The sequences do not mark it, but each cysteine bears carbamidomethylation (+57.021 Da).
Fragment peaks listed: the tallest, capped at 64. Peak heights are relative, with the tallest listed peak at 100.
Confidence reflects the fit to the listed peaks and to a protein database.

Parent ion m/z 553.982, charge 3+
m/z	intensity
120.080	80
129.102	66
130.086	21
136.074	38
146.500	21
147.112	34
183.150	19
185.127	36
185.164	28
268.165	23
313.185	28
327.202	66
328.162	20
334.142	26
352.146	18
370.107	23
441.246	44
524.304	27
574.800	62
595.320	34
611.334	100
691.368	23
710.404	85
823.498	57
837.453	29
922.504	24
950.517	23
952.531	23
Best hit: LAQQPGLELVSTYIK - high
Mods: none
Elemental formula: C76H126N18O23
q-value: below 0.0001
Protein match: CHK kinase-like domain-containing protein (C29F7.2, O17621)
Position in protein: 212-226
Protein's organism: Caenorhabditis elegans
Fragment annotation:
611.334 y5
710.404 y6
129.102 y1-H2O
823.498 y7
441.246 b4
136.074 imm(Y)
185.127 b2
595.320 b6
147.112 y1
837.453 b8
313.185 b3
524.304 y4
268.165 internal PGL
950.517 b9
691.368 b7-NH3
952.531 y8
130.086 y1-NH3
328.162 internal AQQ
352.146 internal STY

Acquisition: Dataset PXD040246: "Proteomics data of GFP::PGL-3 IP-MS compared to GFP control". The material is from Caenorhabditis elegans. Conditions of this sample: material: embryos; treatment: heat stress (26 °C); extract: GFP-Trap immunoprecipitation. Enzymatic digestion was performed using trypsin. Instrument and fragmentation method: Orbitrap Exploris 480, HCD.